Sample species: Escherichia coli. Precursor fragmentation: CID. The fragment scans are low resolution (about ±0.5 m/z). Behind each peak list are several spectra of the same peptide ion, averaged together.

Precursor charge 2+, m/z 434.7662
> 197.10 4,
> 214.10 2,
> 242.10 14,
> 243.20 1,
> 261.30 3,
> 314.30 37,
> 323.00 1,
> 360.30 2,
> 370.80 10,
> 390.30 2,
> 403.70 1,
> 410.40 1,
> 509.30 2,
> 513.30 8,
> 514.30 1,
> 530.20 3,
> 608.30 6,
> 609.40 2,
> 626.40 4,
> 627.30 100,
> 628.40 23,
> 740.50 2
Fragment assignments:
m/z 261.30: y(2)
m/z 530.20: y(5)
m/z 627.30: y(6)
m/z 314.30: y(6)^2+
m/z 370.80: y(7)^2+
m/z 242.10: b(3)
m/z 509.30: b(6)
m/z 608.30: b(7)
m/z 513.30: y(5)-NH3
m/z 514.30: y(5)-NH3 iso1
m/z 628.40: y(6) iso1
Best candidate: AGLPVAVNK
Probability correct: 0.99
Mods: none
Formula: C39H69N11O11
Monoisotopic mass: 867.5178 Da
Share of listed intensity explained: 91%
Backbone bonds with an ion: 5 of 8
From protein: Thiosulfate sulfurtransferase YgaP (ygaP, P55734)
Residues: 99-107
Protein's organism: Escherichia coli